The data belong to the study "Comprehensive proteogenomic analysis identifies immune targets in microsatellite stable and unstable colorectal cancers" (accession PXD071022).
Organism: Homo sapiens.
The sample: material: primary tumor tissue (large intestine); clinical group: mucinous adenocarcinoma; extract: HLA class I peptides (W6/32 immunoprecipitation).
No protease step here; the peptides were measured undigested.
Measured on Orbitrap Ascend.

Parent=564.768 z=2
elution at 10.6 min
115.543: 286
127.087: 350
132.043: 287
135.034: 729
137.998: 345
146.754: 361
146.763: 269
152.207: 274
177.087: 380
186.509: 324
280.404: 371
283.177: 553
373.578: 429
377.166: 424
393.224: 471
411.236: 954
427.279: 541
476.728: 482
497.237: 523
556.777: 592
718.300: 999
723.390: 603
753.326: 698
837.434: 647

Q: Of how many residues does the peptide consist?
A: The peptide has 11 residues.

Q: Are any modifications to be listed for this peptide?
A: Nope.

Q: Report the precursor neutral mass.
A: It comes to 1127.521 Da, via (m/z − 1.00728) × 2.

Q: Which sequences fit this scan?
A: GPKQPSQNDSA
Posterior probability: 0.99

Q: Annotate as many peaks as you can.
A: a2 127.087, y2 177.087, b3 283.177, b4-H2O 393.224, b4 411.236, b9²⁺ 476.728, y7 718.300

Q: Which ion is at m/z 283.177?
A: That's b3 at m/z 283.177, in other words the first 3 residues (GPK), charge 1+.

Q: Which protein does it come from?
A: Autophagy-related protein 2 homolog B (ATG2B, Q96BY7), residues 1770 to 1780.